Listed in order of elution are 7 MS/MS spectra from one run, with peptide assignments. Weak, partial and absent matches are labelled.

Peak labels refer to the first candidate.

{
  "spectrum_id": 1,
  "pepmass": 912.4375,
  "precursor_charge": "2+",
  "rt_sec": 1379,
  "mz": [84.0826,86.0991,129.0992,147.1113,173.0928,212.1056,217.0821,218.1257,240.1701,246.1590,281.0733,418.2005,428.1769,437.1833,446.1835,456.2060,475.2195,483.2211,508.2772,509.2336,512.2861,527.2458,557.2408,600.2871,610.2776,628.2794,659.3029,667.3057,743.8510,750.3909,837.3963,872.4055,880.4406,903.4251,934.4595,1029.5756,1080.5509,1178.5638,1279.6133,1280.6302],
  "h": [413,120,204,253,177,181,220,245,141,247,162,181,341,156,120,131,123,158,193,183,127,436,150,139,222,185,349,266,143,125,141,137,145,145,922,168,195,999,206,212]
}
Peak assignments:
ion	m/z
imm K-NH3	84.0826
imm L/I	86.0991
y1-H2O	129.0992
y1	147.1113
b2	173.0928
b3-H2O	212.1056
internal SE	217.0821
b5-H2O	428.1769
b5	446.1835
internal PFPGI	512.2861
b6-H2O	527.2458
b7-H2O	628.2794
internal PGIEFD	659.3029
y5	667.3057
y7	837.3963
b9-H2O	872.4055
parent-H2O 2+	903.4251
y8	934.4595
y10	1178.5638
y11	1279.6133
y11 13C	1280.6302
Interpretation: ATGSEVTPFPGIEFDEK - secure

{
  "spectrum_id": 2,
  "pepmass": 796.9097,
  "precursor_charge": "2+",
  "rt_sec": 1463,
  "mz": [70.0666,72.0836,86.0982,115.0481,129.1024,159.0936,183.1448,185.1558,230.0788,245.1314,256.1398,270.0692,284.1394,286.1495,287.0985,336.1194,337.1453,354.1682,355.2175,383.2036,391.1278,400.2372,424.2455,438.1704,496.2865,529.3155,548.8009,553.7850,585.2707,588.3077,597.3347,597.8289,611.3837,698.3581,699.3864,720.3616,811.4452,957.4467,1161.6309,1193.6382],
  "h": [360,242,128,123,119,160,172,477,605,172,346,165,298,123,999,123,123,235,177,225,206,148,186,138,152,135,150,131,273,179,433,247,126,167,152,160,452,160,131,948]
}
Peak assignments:
ion	m/z
imm P	70.0666
imm V	72.0836
imm L/I	86.0982
imm W	159.0936
b2	230.0788
b3-NH3	270.0692
internal PW	284.1394
y2-H2O	286.1495
b3	287.0985
internal PWV	383.2036
internal IPWV	496.2865
y9 2+	548.8009
y5	585.2707
y10-H2O 2+	588.3077
y10 2+	597.3347
y10 2+ 13C	597.8289
y6	698.3581
y7	811.4452
y10	1193.6382
Interpretation: DNGIPWVILGHSER - secure

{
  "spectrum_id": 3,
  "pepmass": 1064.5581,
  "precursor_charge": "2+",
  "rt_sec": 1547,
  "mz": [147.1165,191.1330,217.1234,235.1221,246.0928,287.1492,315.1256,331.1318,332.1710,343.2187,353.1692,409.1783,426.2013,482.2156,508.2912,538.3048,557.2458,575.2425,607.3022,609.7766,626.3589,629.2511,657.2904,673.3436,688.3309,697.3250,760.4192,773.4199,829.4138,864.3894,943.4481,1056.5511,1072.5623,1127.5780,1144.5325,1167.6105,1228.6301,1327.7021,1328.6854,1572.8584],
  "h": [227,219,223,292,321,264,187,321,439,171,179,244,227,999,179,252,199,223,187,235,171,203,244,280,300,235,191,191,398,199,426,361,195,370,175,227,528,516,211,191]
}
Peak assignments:
ion	m/z
y1	147.1165
internal PH	235.1221
b4-H2O	426.2013
y4	482.2156
b6	688.3309
y7	829.4138
y8	943.4481
y9	1056.5511
b10	1072.5623
y10	1127.5780
b11-H2O	1167.6105
y11	1228.6301
y12	1327.7021
y12 13C	1328.6854
Interpretation: LNESLMLVTALNPHIGYDK - secure

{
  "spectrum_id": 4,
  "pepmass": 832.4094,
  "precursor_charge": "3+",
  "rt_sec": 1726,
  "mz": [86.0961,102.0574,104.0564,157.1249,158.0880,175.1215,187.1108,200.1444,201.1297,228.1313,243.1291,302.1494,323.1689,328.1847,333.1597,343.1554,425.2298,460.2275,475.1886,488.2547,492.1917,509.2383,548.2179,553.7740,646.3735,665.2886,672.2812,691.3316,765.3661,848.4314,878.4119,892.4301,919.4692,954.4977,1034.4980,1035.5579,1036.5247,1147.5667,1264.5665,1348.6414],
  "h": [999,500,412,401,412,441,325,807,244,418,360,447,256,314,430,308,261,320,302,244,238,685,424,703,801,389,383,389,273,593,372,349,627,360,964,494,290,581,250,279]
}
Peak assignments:
ion	m/z
imm L/I	86.0961
a1	102.0574
y1-NH3	158.0880
y1	175.1215
internal NI	228.1313
internal GIM	302.1494
b6 2+	333.1597
y9 2+	460.2275
b4-NH3	492.1917
y10-NH3 2+	509.2383
b5-H2O	548.2179
b10 2+	553.7740
y6	646.3735
b6	665.2886
y8	848.4314
b8	878.4119
y9	919.4692
y10	1034.4980
y11	1147.5667
b12	1348.6414
Interpretation: ENHQGVVNIDEIIDASDGIMVAR - probable

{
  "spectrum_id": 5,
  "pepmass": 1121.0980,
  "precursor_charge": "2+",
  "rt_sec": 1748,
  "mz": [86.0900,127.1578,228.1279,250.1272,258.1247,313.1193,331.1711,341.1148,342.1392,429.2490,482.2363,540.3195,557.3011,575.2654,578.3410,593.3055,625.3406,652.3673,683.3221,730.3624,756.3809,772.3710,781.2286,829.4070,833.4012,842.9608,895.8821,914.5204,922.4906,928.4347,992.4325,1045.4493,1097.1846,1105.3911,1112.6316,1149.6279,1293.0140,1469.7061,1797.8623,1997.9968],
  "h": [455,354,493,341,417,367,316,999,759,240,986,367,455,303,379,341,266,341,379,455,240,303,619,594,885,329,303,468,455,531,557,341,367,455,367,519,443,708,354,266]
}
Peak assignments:
ion	m/z
y4	482.2363
b5	557.3011
b6-H2O	652.3673
internal PHIGYD	683.3221
y7	829.4070
y15 2+	842.9608
b8	914.5204
parent-NH3 2+	1112.6316
y18-NH3	1997.9968
Interpretation: LLNESLMLVTALNPHIGYDK - uncertain

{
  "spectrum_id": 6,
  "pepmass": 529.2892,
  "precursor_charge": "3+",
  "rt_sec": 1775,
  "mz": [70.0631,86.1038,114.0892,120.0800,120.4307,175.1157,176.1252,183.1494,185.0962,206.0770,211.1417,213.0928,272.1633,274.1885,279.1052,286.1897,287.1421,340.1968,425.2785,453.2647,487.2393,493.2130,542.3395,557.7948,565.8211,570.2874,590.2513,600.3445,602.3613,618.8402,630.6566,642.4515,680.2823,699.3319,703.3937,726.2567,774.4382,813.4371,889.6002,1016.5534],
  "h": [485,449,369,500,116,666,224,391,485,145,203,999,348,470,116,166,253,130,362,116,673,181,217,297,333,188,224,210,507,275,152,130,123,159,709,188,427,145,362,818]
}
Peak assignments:
ion	m/z
imm P	70.0631
imm F	120.0800
y1	175.1157
y2-NH3	286.1897
internal PLEL	453.2647
b5	570.2874
y5	602.3613
b6	699.3319
y6	703.3937
y7	774.4382
y9	1016.5534
Interpretation: FPDPLELATGLEKR - probable

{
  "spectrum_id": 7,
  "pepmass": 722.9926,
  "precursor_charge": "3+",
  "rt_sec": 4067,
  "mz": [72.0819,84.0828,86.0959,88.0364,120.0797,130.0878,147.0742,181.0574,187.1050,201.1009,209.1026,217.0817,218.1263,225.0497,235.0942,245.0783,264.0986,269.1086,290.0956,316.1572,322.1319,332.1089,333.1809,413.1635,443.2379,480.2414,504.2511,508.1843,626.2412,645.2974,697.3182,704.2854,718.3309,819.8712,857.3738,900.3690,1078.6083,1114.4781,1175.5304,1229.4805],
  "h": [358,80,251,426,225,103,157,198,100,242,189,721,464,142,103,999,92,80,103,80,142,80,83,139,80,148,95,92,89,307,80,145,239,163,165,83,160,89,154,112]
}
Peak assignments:
ion	m/z
imm V	72.0819
imm K-NH3	84.0828
imm L/I	86.0959
a1	88.0364
imm F	120.0797
y1-NH3	130.0878
internal VS	187.1050
internal HA	209.1026
a2	217.0817
b2	245.0783
internal SSD	290.0956
a3	316.1572
y3	333.1809
y4	480.2414
y13 2+	718.3309
y11	1175.5304
Interpretation: DEVVSSDFIGDDHASIFDAK - probable

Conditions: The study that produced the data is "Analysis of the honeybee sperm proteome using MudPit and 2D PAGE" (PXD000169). The sample comes from Apis mellifera. Recorded for this sample: material: sperm; time: adult male, 2-3 weeks after emergence; method: MudPIT, strong cation exchange then C18, Agilent QTOF. Digestion: trypsin.